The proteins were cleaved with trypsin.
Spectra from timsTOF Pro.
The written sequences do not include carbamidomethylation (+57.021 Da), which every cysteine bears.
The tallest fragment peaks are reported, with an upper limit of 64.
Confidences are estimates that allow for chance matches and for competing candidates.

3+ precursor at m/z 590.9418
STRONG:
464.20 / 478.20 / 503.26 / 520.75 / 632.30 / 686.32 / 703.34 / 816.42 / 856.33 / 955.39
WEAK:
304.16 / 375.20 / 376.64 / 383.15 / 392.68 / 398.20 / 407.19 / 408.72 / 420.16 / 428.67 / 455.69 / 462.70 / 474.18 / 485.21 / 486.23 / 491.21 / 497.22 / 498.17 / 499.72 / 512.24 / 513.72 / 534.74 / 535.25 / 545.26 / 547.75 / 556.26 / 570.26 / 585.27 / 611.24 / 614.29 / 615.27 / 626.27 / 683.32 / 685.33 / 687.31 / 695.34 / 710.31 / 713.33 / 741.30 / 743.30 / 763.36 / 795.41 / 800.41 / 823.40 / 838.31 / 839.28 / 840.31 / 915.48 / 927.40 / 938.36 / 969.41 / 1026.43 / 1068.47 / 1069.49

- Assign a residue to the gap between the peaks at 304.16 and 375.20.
  A gap of 71.04 fits alanine (A), residue mass 71.04.

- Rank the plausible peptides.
  NMHDKDDVLAEQAER
How sure: confident, 99%

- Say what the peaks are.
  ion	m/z
y6	703.34
y5	632.30
y7	816.42
y4	503.26
b7	856.33
b8	955.39
b8 2+	478.20
y6-NH3	686.32
y13 2+	763.36
y3	375.20
y8	915.48
b7 2+	428.67
a8	927.40
b4	498.17
b5	626.27
b6	741.30
y5-NH3	615.27
y5-H2O	614.29
b9 2+	534.74
b3	383.15
b10 2+	570.26
y4-NH3	486.23
b7-H2O	838.31
y2	304.16
precursor-NH3 3+	585.27
int. DKDD	474.18
b8-NH3	938.36
b9	1068.47
y6-H2O	685.33
b7-NH3	839.28
b7-NH3 2+	420.16
y7 2+	408.72